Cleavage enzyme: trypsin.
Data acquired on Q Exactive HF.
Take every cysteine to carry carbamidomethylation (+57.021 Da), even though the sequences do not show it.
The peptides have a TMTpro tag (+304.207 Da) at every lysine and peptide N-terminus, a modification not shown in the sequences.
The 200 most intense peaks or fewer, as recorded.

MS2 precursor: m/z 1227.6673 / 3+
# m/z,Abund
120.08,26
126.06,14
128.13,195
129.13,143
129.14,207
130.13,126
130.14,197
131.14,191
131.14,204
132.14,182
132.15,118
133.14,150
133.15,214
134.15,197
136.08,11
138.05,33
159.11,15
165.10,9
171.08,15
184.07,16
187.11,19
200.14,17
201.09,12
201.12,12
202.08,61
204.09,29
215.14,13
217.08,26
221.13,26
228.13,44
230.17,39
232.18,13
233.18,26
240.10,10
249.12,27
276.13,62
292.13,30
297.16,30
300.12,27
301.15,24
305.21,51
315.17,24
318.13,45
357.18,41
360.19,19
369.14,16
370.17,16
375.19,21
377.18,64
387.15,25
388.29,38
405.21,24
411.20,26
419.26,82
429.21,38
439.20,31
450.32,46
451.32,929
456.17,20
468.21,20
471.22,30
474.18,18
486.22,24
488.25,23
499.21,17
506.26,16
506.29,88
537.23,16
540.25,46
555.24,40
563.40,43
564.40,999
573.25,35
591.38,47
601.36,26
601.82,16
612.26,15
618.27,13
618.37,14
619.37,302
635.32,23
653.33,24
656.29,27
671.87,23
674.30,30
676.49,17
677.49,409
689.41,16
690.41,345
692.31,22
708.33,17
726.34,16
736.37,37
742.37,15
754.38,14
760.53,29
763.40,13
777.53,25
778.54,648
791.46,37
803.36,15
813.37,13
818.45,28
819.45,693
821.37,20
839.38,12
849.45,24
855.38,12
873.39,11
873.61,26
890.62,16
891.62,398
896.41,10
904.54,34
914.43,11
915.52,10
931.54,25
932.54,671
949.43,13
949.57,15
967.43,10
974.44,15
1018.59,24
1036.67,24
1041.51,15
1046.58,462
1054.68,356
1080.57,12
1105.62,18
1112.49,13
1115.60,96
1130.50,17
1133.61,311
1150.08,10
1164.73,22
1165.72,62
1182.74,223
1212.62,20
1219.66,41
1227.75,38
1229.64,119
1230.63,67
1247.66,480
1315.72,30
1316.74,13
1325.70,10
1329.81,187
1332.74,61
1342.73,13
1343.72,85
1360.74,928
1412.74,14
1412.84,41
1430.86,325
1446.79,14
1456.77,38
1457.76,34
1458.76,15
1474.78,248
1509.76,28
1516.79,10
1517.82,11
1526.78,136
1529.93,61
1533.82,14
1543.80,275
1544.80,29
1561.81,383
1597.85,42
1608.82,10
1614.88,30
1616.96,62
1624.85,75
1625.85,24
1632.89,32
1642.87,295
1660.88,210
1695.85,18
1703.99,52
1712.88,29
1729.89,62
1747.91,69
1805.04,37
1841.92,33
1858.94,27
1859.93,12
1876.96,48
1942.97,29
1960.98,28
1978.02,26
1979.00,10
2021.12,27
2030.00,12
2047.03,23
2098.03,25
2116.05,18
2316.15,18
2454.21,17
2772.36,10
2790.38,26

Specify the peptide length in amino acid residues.
28 amino acid residues.

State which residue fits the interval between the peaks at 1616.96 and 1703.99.
Between the peaks lies a gap of 87.03, matching serine (S), for which the residue mass is 87.03.

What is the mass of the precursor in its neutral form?
Taking the proton mass 1.00728 off the m/z and then multiplying by 3 gives 3679.980 Da.

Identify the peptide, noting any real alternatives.
NSIAELNSNINSVSETSSVTFQYLTLLK
Confidence: confident, 99%

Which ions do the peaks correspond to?
ion	m/z
y1	451.32
y2	564.40
y3	677.49
y4	778.54
y5	891.62
y6	1054.68
y7	1182.74
y8	1329.81
y9	1430.86
y10	1529.93
y11	1616.96
y12	1703.99
y13	1805.04
y15	2021.12
b1	419.26
b2	506.29
b3	619.37
b4	690.41
b5	819.45
b6	932.54
b7	1046.58
b8	1133.61
b9	1247.66
b10	1360.74
b11	1474.78
b12	1561.81
b13	1660.88
b14	1747.91
b15	1876.96
b16	1978.02
b23	2790.38
y4-18	760.53
y5-18	873.61
y6-18	1036.67
y7-18	1164.73
y7-17	1165.72
y9-18	1412.84
b3-18	601.36
b6-17	915.52
b8-18	1115.60
b9-18	1229.64
b10-18	1342.73
b10-17	1343.72
b11-18	1456.77
b12-18	1543.80
b13-18	1642.87
b14-18	1729.89
b15-18	1858.94
b16-17	1960.98
b17-18	2047.03
b23-18	2772.36
a3	591.38
a5	791.46
a6	904.54
a7	1018.59
a8	1105.62
a9	1219.66
a10	1332.74
a11	1446.79
a12	1533.82
a13	1632.89
int. SV-28	159.11
int. NS-18	184.07
int. SV	187.11
int. LN-28	200.14
int. AE	201.09
int. SI	201.12
int. NS	202.08
int. LT	215.14
int. SE	217.08
int. TF-28	221.13
int. LN	228.13
int. TF	249.12
int. FQ	276.13
int. QY	292.13
int. LNS-18	297.16
int. SET-18	300.12
int. NSV	301.15
int. LNS	315.17
int. SET	318.13
int. ELN	357.18
int. TSSV	375.19
int. TFQ	377.18
int. QYL	405.21
int. LNSN	429.21
int. FQY	439.20
int. QYLT	506.26
int. TFQY	540.25
F immonium	120.08
Y immonium	136.08
whole tag	305.21
tag reporter	128.13
tag reporter	129.13
tag reporter	129.14
tag reporter	130.13
tag reporter	130.14
tag reporter	131.14
tag reporter	131.14
tag reporter	132.14
tag reporter	132.15
tag reporter	133.14
tag reporter	133.15
tag reporter	134.15
b12-18 M+1	1544.80
b15-18 M+1	1859.93

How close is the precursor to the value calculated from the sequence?
Theoretical m/z 1227.6675; mass error -0.1 ppm.

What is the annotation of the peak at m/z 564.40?
Ion: y2. m/z: 564.40. Corresponds to the last 2 residues (LK), charge 1+.